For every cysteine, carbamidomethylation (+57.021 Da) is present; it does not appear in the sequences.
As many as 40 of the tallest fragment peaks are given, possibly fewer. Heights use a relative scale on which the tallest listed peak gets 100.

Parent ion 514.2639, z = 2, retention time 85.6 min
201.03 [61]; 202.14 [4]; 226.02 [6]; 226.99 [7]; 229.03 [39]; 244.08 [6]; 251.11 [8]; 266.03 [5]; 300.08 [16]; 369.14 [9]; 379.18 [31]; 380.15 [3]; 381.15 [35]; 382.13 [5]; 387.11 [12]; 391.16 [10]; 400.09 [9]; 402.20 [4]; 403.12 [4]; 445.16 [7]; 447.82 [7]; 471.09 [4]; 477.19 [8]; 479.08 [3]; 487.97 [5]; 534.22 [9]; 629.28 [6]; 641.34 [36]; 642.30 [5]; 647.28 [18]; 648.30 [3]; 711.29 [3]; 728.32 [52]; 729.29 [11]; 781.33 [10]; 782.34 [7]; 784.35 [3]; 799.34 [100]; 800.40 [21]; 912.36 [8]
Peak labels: 244.08 = y2+ +QP; 381.15 = y3+ +H; 641.34 = y5+ +FI; 728.32 = y6+ +S; 799.34 = y7+ +A; 400.09 = y7++; 229.03 = b2+ +DI; 300.08 = b3+ +A; 387.11 = b4+ +S; 534.22 = b5+ +F; 647.28 = b6+ +I; 784.35 = b7+ +H; 226.02 = y2-H2O+; 226.99 = y2-NH3+; 477.19 = y4-NH3+; 711.29 = y6-NH3+; 781.33 = y7-H2O+; 391.16 = y7-H2O++; 369.14 = b4-H2O+; 629.28 = b6-H2O+; 201.03 = a2+; 382.13 = y3+ 13C; 642.30 = y5+ 13C; 648.30 = b6+ 13C; 729.29 = y6+ 13C; 800.40 = y7+ 13C
Leading candidate: DIASFIHQP (confidence 99%)
Modified residues: none
Elemental formula: C47H70N12O14
Precursor mass error: -0.2 ppm
Bond coverage: 6 of 8
Order not shown by the fragments: D1-I2, Q8-P9

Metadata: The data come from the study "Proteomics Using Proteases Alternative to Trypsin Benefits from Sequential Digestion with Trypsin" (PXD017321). This sample is of Schizosaccharomyces pombe OY26 origin. These are CID spectra acquired on LTQ Orbitrap Elite. Fragment tolerance: 0.5 m/z.